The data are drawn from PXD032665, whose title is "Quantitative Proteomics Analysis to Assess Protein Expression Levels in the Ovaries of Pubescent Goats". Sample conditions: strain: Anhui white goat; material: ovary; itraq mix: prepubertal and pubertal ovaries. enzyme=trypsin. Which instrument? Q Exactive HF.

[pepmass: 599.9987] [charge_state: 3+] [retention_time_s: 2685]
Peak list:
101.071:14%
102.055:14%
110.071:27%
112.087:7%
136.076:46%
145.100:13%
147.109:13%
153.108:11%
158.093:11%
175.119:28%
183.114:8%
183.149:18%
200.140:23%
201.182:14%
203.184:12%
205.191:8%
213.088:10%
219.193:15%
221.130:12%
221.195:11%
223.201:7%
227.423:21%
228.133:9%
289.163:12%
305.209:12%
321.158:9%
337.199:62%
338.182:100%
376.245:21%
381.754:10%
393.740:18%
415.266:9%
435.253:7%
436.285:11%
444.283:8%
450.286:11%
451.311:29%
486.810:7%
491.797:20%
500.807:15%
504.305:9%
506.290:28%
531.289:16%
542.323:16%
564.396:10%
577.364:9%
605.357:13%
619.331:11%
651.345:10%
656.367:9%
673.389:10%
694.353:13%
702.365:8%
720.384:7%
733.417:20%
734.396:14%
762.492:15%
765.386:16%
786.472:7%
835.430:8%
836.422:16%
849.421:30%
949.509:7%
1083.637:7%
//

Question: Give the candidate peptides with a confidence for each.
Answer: (itraq8)-RPDLLTM(ox)VVDYR
Confidence: 0.99

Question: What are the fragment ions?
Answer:
112.087 imm. R-NH3
136.076 imm. Y
158.093 y1-NH3
175.119 y1
305.209 whole tag
321.158 y2-NH3
337.199 b3^2
338.182 y2
393.740 b4^2
450.286 b5^2
491.797 b6-H2O^2
500.807 b6^2
651.345 y5
656.367 b3-NH3
673.389 b3
786.472 b4
835.430 y7-CH4SO
1083.637 b7-CH4SO